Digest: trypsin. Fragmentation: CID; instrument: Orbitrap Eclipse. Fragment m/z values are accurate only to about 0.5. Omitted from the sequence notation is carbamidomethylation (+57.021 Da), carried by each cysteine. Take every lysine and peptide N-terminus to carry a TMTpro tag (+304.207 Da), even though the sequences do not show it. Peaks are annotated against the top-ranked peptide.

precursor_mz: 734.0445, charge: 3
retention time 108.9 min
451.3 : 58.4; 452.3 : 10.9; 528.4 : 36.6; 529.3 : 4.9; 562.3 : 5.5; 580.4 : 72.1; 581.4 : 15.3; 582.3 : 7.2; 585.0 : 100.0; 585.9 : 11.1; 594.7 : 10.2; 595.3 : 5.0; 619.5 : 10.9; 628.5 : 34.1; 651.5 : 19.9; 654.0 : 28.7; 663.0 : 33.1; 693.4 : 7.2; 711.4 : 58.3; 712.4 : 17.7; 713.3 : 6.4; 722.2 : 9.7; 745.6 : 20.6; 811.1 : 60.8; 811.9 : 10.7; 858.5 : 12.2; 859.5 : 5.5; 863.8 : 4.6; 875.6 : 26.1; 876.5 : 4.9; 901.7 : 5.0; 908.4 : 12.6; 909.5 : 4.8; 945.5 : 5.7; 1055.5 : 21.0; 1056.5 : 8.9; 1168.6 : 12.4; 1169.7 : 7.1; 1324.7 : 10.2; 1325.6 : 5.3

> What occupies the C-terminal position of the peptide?
Lysine, symbol K.

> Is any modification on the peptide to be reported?
None to report.

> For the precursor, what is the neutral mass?
Computed: 2199.112 Da. Method: (m/z − 1.00728) × 3.

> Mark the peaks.
451.3	y1
580.4	y2
711.4	y3
858.5	y4
945.5	y5
908.4	b5
1055.5	b6
528.4	b6++
1168.6	b7
585.0	b7++
628.5	b8++
745.6	b10++
811.1	b11++
875.6	b12++
562.3	y2-H2O
693.4	y3-H2O
619.5	b8-H2O++
1324.7	b9-H2O
663.0	b9-H2O++
452.3	y1 iso1
581.4	y2 iso1
712.4	y3 iso1
859.5	y4 iso1
909.5	b5 iso1
1056.5	b6 iso1
1169.7	b7 iso1
1325.6	b9-H2O iso1

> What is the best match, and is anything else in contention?
MEIDDFLSSFMEK
Conf.: high

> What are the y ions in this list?
y1, y2, y3, y4 and y5.